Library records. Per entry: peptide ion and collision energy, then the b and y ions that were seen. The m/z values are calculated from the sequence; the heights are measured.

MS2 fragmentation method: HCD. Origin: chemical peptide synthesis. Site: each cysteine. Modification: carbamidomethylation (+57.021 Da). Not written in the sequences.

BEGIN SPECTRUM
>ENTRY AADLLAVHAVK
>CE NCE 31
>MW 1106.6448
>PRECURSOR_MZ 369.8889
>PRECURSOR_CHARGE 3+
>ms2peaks
* 143.081=77 [b2]
* 147.113=63 [y1]
* 227.642=3 [y4 2+]
* 246.181=13 [y2]
* 258.108=14 [b3]
* 312.695=10 [y6 2+]
* 317.218=29 [y3]
* 371.193=8 [b4]
* 396.224=1 [b8 2+]
* 425.779=7 [y8 2+]
* 454.277=44 [y4]
* 481.277=3 [b10 2+]
* 483.293=30 [y9 2+]
* 484.277=5 [b5]
* 518.811=18 [y10 2+]
* 553.346=29 [y5]
* 624.383=100 [y6]
* 737.467=74 [y7]
* 791.441=4 [b8]
* 850.551=3 [y8]
END SPECTRUM

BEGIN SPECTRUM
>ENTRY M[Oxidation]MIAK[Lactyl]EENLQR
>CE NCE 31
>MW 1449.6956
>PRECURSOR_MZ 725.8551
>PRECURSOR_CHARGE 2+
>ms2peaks
* 175.119=90 [y1]
* 279.083=73 [b2]
* 303.178=28 [y2]
* 330.177=2 [y5 2+]
* 332.164=8 [b5 2+]
* 392.167=78 [b3]
* 416.262=6 [y3]
* 463.204=5 [b4]
* 494.757=3 [y7 2+]
* 530.305=33 [y4]
* 574.770=3 [b9 2+]
* 659.347=19 [y5]
* 663.320=6 [b5]
* 788.390=63 [y6]
* 921.406=2 [b7]
* 988.506=44 [y7]
* 1059.543=100 [y8]
* 1172.627=24 [y9]
* 1303.667=5 [y10]
END SPECTRUM

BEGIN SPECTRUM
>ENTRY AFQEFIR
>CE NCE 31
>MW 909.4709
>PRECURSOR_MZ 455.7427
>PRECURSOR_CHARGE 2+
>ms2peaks
* 175.119=32 [y1]
* 219.113=19 [b2]
* 288.203=10 [y2]
* 346.690=2 [y5 2+]
* 347.171=5 [b3]
* 420.224=2 [y6 2+]
* 435.271=24 [y3]
* 476.214=1 [b4]
* 564.314=46 [y4]
* 692.373=100 [y5]
* 839.441=4 [y6]
END SPECTRUM

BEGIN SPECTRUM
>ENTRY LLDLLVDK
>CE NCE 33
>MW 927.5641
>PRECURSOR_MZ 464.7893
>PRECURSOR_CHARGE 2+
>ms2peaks
* 147.113=32 [y1]
* 227.175=28 [b2]
* 262.140=64 [y2]
* 342.202=100 [b3]
* 361.208=56 [y3]
* 455.286=9 [b4]
* 474.292=30 [y4]
* 587.376=23 [y5]
* 702.403=85 [y6]
* 815.487=42 [y7]
END SPECTRUM

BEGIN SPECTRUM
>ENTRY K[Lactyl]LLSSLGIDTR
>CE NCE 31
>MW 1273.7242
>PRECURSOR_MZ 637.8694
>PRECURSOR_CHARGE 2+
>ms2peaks
* 175.119=18 [y1]
* 276.167=78 [y2]
* 314.207=61 [b2]
* 391.194=4 [y3]
* 427.292=39 [b3]
* 481.269=1 [y9 2+]
* 504.278=2 [y4]
* 514.324=3 [b4]
* 561.299=35 [y5]
* 601.356=4 [b5]
* 674.383=14 [y6]
* 761.415=42 [y7]
* 848.447=77 [y8]
* 961.531=100 [y9]
* 1074.615=24 [y10]
* 1100.620=1 [b10]
END SPECTRUM

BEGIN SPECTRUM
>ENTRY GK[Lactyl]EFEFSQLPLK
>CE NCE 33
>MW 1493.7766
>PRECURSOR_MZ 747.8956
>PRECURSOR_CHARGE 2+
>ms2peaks
* 147.113=28 [y1]
* 258.145=82 [b2]
* 260.197=10 [y2]
* 357.250=100 [y3]
* 387.187=43 [b3]
* 470.334=22 [y4]
* 534.256=7 [b4]
* 598.392=3 [y5]
* 663.298=2 [b5]
* 685.424=23 [y6]
* 832.493=30 [y7]
* 961.535=24 [y8]
* 1025.457=2 [b8]
* 1108.604=37 [y9]
* 1237.646=29 [y10]
END SPECTRUM

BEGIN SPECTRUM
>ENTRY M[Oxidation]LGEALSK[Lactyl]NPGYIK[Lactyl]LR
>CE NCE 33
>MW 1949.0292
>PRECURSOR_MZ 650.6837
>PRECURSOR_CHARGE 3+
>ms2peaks
* 175.119=16 [y1]
* 261.127=14 [b2]
* 288.203=6 [y2]
* 318.148=8 [b3]
* 447.191=6 [b4]
* 459.734=1 [b8 2+]
* 459.774=37 [y7 2+]
* 488.319=18 [y3]
* 516.755=1 [b9 2+]
* 518.228=15 [b5]
* 601.403=29 [y4]
* 631.312=11 [b6]
* 718.344=5 [b7]
* 764.466=24 [y5]
* 821.488=37 [y6]
* 918.541=100 [y7]
* 1032.584=16 [y8]
* 1186.577=1 [b11]
* 1232.700=1 [y9]
END SPECTRUM

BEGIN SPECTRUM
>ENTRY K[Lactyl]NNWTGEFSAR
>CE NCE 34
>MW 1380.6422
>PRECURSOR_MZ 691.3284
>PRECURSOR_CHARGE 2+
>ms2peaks
* 175.119=77 [y1]
* 246.156=8 [y2]
* 315.166=58 [b2]
* 333.188=12 [y3]
* 429.209=28 [b3]
* 480.257=27 [y4]
* 609.299=13 [y5]
* 615.289=7 [b4]
* 666.321=68 [y6]
* 767.368=100 [y7]
* 953.448=61 [y8]
* 1067.490=61 [y9]
* 1136.501=7 [b9]
* 1181.533=40 [y10]
END SPECTRUM

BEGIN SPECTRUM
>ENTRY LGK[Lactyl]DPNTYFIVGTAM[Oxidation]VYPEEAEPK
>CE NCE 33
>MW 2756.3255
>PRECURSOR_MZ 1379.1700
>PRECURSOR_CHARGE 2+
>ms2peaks
* 147.113=11 [y1]
* 244.166=39 [y2]
* 371.229=22 [b3]
* 444.245=11 [y4]
* 486.256=29 [b4]
* 573.288=12 [y5]
* 697.352=8 [b6]
* 798.399=9 [b7]
* 799.383=100 [y7]
* 961.463=17 [b8]
* 962.447=40 [y8]
* 1061.515=10 [y9]
* 1108.531=17 [b9]
* 1221.615=8 [b10]
* 1279.588=15 [y11]
* 1437.657=29 [y13]
* 1536.725=21 [y14]
* 1958.957=8 [b17]
* 1959.941=11 [y17]
END SPECTRUM